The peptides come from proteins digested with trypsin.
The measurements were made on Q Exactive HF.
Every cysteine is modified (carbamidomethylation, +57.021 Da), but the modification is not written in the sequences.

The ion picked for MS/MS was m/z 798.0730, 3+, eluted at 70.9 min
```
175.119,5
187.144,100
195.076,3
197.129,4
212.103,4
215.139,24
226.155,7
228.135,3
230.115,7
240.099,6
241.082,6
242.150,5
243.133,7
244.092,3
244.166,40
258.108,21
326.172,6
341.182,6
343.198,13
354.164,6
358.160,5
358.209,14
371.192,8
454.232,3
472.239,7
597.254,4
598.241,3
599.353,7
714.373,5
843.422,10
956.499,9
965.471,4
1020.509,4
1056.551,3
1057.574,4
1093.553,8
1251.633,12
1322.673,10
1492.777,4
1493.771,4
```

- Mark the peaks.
  244.17 y2, 358.21 y3, 599.35 y5, 843.42 y7, 956.50 y8, 1251.63 y11, 1322.67 y12, 1492.78 y14, 215.14 b2, 343.20 b3, 472.24 b4, 714.37 b6, 226.16 y2-H2O, 341.18 y3-NH3, 197.13 b2-H2O, 326.17 b3-NH3, 454.23 b4-H2O, 187.14 a2, 212.10 internal NP, 228.14 internal IN, 230.12 internal AGT, 240.10 internal QE-H2O, 242.15 internal IQ, 243.13 internal EL, 244.09 internal DQ, 258.11 internal QE, 358.16 internal LED, 371.19 internal IQE, 1493.77 y14 iso1

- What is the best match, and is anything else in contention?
  TIQELEDAGLAGTHIEDQINPK (0.99)

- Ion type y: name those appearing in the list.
  y2, y3, y5, y7, y8, y11, y12 and y14.

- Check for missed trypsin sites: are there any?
  Missed sites: 0.